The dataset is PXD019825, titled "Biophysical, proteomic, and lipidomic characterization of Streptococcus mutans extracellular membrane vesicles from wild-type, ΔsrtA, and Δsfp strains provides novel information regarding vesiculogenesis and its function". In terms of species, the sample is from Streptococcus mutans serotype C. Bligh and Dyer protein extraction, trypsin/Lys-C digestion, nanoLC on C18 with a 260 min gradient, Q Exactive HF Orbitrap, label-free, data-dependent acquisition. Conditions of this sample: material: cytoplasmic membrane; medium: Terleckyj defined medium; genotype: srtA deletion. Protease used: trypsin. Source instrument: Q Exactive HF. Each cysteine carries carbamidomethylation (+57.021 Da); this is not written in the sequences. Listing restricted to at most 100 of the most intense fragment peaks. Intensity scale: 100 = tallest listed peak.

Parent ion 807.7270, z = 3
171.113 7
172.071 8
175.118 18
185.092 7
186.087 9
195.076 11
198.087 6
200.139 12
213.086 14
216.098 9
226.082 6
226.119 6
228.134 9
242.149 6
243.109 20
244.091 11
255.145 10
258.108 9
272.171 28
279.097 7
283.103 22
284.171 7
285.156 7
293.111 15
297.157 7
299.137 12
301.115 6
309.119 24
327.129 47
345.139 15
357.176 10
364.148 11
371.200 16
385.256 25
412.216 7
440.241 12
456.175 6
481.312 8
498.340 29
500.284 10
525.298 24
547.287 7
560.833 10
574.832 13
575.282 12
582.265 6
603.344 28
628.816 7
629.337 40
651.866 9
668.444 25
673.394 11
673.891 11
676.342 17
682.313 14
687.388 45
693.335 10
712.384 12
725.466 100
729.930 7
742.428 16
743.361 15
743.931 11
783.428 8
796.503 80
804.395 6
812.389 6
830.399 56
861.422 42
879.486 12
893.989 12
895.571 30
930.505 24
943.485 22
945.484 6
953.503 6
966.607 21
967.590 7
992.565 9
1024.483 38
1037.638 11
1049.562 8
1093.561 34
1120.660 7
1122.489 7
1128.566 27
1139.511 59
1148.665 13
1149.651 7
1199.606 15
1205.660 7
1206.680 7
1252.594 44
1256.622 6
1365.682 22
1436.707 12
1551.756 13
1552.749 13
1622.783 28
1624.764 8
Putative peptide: ETNLGNAVADALLDYGQTGFSHK (99%)
Molecular formula: C105H161N29O37; Theoretical neutral mass: 2420.1608 Da; Intensity explained: 27%; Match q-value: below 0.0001; Protein's organism: Streptococcus mutans; Precursor neutral mass: 2420.159 Da
Peak annotations: 213.086 b2-H2O+ | 242.149 AVA internal | 243.109 GNA internal | 258.108 ADA internal | 284.171 y2+ | 285.156 NLG internal | 327.129 b3-H2O+ | 345.139 b3+ | 357.176 AVAD internal | 371.200 y3+ | 676.342 y6+ | 682.313 b7-H2O+ | 804.395 y7+ | 861.422 y8+ | 1024.483 y9+ | 1122.489 y10-NH3+ | 1139.511 y10+ | 1252.594 y11+ | 1365.682 y12+ | 1436.707 y13+ | 1551.756 y14+ | 1552.749 y14+ 13C | 1622.783 y15+
Probable co-eluting peptide: RLFPDIHLGVGPAIQDGFYYDTDNEAGQISNEDLPR, charge 5, m/z 807.40; its peaks: 175.118 y1+ | 272.171 y2+ | 385.256 y3+ | 500.284 y4+ | 629.337 b5+ | 742.428 b6+ | 830.399 y7+ | 879.486 b7+ | 943.485 y8+ | 992.565 b8+ | 1128.566 y10+ | 1199.606 y11+